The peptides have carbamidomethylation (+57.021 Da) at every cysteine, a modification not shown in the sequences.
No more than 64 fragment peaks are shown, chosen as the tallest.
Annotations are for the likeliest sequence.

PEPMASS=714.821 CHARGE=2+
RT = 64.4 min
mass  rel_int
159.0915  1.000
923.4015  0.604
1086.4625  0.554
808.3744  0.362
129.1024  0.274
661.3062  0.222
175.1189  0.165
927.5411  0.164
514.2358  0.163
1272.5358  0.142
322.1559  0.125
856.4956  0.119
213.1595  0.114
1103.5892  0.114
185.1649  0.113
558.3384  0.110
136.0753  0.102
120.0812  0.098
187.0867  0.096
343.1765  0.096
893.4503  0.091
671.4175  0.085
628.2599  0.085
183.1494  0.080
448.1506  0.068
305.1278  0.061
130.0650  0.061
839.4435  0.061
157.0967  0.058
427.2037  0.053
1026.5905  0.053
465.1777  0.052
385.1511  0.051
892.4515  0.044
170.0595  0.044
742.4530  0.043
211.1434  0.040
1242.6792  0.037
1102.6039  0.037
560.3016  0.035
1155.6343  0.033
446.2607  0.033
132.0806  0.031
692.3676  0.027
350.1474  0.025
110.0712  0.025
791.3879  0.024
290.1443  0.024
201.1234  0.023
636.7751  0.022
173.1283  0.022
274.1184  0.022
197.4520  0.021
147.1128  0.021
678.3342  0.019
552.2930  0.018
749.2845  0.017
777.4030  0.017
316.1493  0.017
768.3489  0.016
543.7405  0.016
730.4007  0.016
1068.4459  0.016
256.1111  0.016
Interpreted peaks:
175.1189 → y1
290.1443 → y2
427.2037 → y3
514.2358 → y4
661.3062 → y5
808.3744 → y6
923.4015 → y7
1086.4625 → y8
543.7405 → y8^2+
1272.5358 → y9
636.7751 → y9^2+
157.0967 → b2
343.1765 → b3
1068.4459 → y8-H2O
628.2599 → y9-NH3^2+
129.1024 → a2
322.1559 → internal-WY-CO
350.1474 → internal-WY
465.1777 → internal-WYD
110.0712 → imm H
120.0812 → imm F
136.0753 → imm Y
159.0915 → imm W
Best match: GVWYDFFSHDR (prob. 99%)
Modified residues: none; Chemical formula: C68H85N17O18; Share of listed intensity explained: 67%; Cleavages seen: 9 of 10; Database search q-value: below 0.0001; Source protein: alpha-glucosidase (SMACR_08660, A0A8S8ZKC9); Protein's organism: Sordaria macrospora; Observed mass: 1427.627 Da
Likely co-fragmented peptide: WSEVANAIGAAIAR (2+), giving b2 274.1184, y6 558.3384, y7 671.4175, y8 742.4530, y9 856.4956, y10 927.5411, y13 1242.6792

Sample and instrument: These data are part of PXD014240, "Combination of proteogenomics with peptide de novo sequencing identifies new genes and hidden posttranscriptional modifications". The sample originates from Sordaria macrospora. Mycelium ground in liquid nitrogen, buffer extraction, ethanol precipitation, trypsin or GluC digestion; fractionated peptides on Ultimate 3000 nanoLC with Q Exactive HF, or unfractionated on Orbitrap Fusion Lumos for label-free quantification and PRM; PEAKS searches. Experimental condition: strain: R19027 (wild type); genotype: wild type; genome: PRJNA391581; material: mycelium; time: 7 days; medium: BMM liquid medium; method: trypsin digestion, pH 8. Proteins were digested with trypsin.